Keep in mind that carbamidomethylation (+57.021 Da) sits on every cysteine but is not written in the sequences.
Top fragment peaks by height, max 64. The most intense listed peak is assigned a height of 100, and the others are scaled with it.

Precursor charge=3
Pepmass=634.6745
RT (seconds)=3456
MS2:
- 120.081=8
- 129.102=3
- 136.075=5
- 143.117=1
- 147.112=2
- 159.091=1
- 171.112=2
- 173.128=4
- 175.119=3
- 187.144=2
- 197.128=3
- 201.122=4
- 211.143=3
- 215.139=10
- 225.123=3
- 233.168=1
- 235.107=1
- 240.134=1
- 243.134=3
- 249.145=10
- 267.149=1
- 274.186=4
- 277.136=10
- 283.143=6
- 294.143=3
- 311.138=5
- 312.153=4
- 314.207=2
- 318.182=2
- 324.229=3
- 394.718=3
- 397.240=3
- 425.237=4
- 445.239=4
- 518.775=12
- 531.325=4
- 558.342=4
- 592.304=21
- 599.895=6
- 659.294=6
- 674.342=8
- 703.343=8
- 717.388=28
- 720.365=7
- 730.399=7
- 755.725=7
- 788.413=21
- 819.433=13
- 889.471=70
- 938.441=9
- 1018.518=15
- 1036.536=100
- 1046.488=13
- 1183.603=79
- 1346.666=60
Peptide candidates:
1. ELSLIYFFTAGEKEVR (confidence 99%)
Modified residues: none | Precursor mass error: +4.3 ppm | Residues whose order the peaks leave open: E1-L2, S3-I5, G11-E12, K13-E14
Marked peaks: 120.081 -> Imm-F, 136.075 -> Imm-Y, 173.128 -> internal LS-CO, 175.119 -> y1, 201.122 -> internal LS, 215.139 -> a2, 225.123 -> b2-H2O, 243.134 -> b2, 274.186 -> y2, 283.143 -> internal YF-CO, 311.138 -> internal YF, 312.153 -> b3-H2O, 314.207 -> internal LSL, 394.718 -> y7++, 425.237 -> b4-H2O, 445.239 -> y8++, 518.775 -> y9++, 531.325 -> y4, 592.304 -> y10++, 717.388 -> y6, 788.413 -> y7, 889.471 -> y8, 1018.518 -> y9-H2O, 1036.536 -> y9, 1183.603 -> y10, 1346.666 -> y11

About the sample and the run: Organism of origin: Polytomella sp. SAG 198.80. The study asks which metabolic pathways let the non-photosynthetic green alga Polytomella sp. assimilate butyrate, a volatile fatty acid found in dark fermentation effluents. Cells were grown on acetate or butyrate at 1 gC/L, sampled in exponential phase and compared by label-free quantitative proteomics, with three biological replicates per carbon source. The sample: strain: SAG 198.80; material: cells; medium: HBP medium with butyrate (1 gC/L); time: exponential growth phase. Peptides were generated by digestion with trypsin. Instrument = Q Exactive HF.